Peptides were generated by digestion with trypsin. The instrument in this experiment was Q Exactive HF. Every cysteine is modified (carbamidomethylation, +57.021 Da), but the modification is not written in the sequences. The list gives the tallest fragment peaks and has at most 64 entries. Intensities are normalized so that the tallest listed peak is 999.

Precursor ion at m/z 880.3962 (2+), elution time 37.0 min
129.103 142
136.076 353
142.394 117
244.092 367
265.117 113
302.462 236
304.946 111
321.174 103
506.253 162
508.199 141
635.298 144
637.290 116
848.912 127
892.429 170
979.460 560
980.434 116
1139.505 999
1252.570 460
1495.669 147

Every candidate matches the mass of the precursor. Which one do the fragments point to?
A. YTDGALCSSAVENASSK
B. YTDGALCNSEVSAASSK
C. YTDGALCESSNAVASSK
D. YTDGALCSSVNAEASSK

Answer: A
The counts of b and y ions that match are 10 for A, 7 for B, 7 for C and 8 for D.

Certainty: 0.99
Annotated peaks: y1-H2O (129.103), immonium Y (136.076), int. EN (244.092), b2 (265.117), y3 (321.174), y5 (506.253), b5 (508.199), y6 (635.298), y9 (892.429), y10 (979.460), y11 (1139.505), y12 (1252.570), y15 (1495.669)